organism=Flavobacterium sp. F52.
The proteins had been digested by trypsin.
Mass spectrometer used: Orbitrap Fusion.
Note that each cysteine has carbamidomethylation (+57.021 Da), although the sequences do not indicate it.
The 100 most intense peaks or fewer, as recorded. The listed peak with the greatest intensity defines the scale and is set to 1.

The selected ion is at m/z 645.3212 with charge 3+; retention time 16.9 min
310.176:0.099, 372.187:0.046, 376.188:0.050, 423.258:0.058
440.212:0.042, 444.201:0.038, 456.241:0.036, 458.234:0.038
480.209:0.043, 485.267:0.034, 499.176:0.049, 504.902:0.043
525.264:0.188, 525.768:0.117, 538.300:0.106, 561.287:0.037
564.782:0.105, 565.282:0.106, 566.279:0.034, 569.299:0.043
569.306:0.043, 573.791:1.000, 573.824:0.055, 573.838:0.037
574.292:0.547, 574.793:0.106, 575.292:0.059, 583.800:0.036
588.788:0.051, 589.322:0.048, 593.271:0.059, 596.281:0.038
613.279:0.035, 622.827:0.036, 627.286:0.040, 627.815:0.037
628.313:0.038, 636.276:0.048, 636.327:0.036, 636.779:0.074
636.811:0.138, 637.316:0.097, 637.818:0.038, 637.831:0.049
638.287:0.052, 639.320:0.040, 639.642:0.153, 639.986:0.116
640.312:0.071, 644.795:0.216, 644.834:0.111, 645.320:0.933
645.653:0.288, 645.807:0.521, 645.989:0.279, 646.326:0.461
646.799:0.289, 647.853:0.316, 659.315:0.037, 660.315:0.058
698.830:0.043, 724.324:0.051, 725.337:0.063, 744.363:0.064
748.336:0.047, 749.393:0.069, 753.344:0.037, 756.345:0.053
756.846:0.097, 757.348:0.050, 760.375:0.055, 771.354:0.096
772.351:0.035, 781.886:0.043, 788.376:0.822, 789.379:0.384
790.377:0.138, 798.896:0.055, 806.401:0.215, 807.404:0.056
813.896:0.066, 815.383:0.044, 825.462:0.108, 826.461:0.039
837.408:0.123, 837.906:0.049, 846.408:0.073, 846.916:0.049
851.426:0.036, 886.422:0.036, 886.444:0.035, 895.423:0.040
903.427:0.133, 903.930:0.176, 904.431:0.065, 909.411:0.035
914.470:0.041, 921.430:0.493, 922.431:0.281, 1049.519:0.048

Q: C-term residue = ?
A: K (lysine).

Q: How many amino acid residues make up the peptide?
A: Number of residues: 17.

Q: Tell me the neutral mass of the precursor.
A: Multiplying (m/z − 1.00728) by 3 gives a neutral mass of 1932.942 Da.

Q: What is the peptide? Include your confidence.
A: KNELTSDPKN[Deamidated]GPNDIYK (prob. 0.99)

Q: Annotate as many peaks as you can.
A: 310.18 -> y2, 423.26 -> y3, 806.40 -> y7, 921.43 -> y8, 1049.52 -> y9, 525.26 -> y9^2, 573.79 -> y10^2, 725.34 -> y13^2, 781.89 -> y14^2, 846.41 -> y15^2, 903.43 -> y16^2, 372.19 -> b3, 485.27 -> b4, 788.38 -> b7, 564.78 -> b10^2, 698.83 -> b13^2, 756.35 -> b14^2, 565.28 -> y10-17^2, 837.41 -> y15-18^2, 569.30 -> b5-17, 771.35 -> b7-17, 760.38 -> a7, 639.32 -> precursor-18^3, 639.64 -> precursor-17^3, 645.32 -> precursor^3, 440.21 -> int. PNDI, 525.77 -> y9^2 iso1, 574.29 -> y10^2 iso1, 574.79 -> y10^2 iso2, 575.29 -> y10^2 iso3, 645.65 -> precursor^3 iso1, 645.99 -> precursor^3 iso2, 646.33 -> precursor^3 iso3, 772.35 -> b7-17 iso1, 789.38 -> b7 iso1, 790.38 -> b7 iso2, 807.40 -> y7 iso1, 837.91 -> y15-18^2 iso1, 846.92 -> y15^2 iso1, 903.93 -> y16^2 iso1, 904.43 -> y16^2 iso2, 922.43 -> y8 iso1

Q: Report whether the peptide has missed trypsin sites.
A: 2 (after K1 and K9).

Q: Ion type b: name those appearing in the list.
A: b3, b4, b7, b10, b13 and b14.

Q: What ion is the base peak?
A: The ion y10^2 accounts for m/z 573.791: the last 10 residues (PKNGPNDIYK), charge 2+.

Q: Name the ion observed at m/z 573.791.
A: The identity of the m/z 573.791 peak is y10^2: the last 10 residues (PKNGPNDIYK), charge 2+.